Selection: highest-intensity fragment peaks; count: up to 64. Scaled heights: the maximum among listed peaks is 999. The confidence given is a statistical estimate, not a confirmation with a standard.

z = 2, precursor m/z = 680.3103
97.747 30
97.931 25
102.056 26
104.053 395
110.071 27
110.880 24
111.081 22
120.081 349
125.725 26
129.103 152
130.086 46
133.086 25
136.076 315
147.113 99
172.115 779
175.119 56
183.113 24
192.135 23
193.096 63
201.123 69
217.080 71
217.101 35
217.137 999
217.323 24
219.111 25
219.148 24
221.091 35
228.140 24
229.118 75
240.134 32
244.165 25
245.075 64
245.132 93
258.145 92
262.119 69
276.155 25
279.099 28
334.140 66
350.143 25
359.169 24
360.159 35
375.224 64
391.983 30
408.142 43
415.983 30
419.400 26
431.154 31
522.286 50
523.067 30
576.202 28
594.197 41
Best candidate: MIDEYDAFVEK
Conf.: 0.99
Modifications: none
Chemical formula: C61H90N12O21S
Intensity explained: 65%
Backbone bonds with an ion: 5 of 10
Measured neutral mass: 1358.606 Da
Order not shown by the fragments: M1-I2, E4-F8
Peak annotations: 102.056 [imm E], 104.053 [imm M], 120.081 [imm F], 129.103 [y1-H2O], 130.086 [y1-NH3], 136.076 [imm Y], 147.113 [y1], 201.123 [ID-CO internal], 217.080 [DE-CO internal], 217.137 [a2], 219.111 [AF internal], 229.118 [ID internal], 245.075 [DE internal], 245.132 [b2], 258.145 [y2-H2O], 276.155 [y2], 279.099 [YD internal], 334.140 [DAF internal], 360.159 [b3], 375.224 [y3], 408.142 [DEY internal]

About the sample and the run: Sampled organism(s): Priestia megaterium NBRC 15308 = ATCC 14581. The sample: strain: NBRC 15308 (ATCC 14581). Digestion enzyme: trypsin. Instrument: Q Exactive.